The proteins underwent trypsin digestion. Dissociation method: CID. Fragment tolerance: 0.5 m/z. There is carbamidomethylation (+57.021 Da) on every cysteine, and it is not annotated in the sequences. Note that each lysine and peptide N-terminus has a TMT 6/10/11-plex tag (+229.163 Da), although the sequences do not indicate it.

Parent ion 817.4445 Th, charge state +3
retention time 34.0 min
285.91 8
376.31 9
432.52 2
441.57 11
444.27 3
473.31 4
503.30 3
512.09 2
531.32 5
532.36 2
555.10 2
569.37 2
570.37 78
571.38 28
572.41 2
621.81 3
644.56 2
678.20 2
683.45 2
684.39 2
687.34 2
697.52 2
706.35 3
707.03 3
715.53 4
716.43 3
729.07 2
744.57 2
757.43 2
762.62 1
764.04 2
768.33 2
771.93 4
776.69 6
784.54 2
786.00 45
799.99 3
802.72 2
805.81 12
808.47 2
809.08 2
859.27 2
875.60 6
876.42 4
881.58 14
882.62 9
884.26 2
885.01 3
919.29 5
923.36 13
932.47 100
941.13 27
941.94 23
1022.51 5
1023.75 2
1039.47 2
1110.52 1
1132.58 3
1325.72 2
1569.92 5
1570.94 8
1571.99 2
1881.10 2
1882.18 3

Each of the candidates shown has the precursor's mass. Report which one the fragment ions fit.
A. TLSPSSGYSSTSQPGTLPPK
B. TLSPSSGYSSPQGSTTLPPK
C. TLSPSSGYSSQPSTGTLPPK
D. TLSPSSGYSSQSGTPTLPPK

Candidate D, TLSPSSGYSSQSGTPTLPPK. Matched b and y ions: 13 for A, 13 for B, 13 for C and 17 for D.

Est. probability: 0.99
Peak identities: 932.47 -> b17-H2O^2, 570.37 -> y3, 571.38 -> y3 isotope, 941.13 -> b17^2, 881.58 -> y6, 441.57 -> y6^2, 376.31 -> y1, 882.62 -> y6 isotope, 285.91 -> y3^2, 875.60 -> b16-H2O^2, 1569.92 -> b14, 531.32 -> b3, 1022.51 -> b8, 473.31 -> y2, 444.27 -> b2, 503.30 -> a3, 784.54 -> y5, 687.34 -> a5, 683.45 -> y4, 532.36 -> b3 isotope